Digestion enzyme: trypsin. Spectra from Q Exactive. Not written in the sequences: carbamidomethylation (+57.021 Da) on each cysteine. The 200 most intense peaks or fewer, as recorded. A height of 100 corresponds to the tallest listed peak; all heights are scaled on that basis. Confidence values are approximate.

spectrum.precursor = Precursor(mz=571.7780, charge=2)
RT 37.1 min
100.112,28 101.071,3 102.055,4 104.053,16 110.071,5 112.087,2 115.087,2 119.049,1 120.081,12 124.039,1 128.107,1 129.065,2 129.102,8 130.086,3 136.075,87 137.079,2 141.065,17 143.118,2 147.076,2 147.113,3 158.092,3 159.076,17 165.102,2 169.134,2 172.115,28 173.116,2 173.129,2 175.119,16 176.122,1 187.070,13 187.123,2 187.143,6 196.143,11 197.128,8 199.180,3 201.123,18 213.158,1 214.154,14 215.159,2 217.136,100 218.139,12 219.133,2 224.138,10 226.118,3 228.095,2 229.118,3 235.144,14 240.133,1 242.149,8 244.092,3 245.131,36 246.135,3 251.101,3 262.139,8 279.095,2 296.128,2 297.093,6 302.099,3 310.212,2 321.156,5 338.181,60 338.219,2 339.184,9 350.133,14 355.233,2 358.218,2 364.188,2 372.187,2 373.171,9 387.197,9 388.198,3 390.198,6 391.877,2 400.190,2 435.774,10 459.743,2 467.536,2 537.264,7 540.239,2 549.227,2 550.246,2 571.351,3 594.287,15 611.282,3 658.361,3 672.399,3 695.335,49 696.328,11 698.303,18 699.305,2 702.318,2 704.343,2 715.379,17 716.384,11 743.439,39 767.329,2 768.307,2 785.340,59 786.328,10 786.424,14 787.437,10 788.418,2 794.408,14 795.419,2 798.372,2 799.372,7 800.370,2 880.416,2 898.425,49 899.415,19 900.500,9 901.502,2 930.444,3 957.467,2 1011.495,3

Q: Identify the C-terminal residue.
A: Arginine, written R.

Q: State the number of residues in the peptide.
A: It has 10 residues.

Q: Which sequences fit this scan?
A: MIISSASDYR
Match confidence: almost certain

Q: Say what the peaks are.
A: 104.053 [imm. M], 112.087 [imm. R-17], 136.075 [imm. Y], 137.079 [imm. Y iso1], 141.065 [int(SA-18)], 158.092 [y1-17], 159.076 [int(SA)], 173.129 [int(IS-28)], 175.119 [y1], 176.122 [y1 iso1], 201.123 [int(IS)], 217.136 [a2], 218.139 [a2 iso1], 245.131 [b2], 246.135 [b2 iso1], 251.101 [int(DY-28)], 279.095 [int(DY)], 321.156 [y2-17], 338.181 [y2], 339.184 [y2 iso1], 358.218 [b3], 540.239 [y4], 611.282 [y5], 698.303 [y6], 699.305 [y6 iso1], 767.329 [y7-18], 768.307 [y7-17], 785.340 [y7], 880.416 [y8-18], 898.425 [y8], 1011.495 [y9]

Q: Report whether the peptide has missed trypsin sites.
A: The peptide contains none.

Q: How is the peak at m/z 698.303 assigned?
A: The peak at m/z 698.303 is assigned to y6, which represents the last 6 residues (SASDYR), charge 1+.

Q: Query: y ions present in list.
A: y1, y2, y4, y5, y6, y7, y8 and y9.

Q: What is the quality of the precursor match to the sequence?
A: Calc. m/z 571.7792, error -2.0 ppm.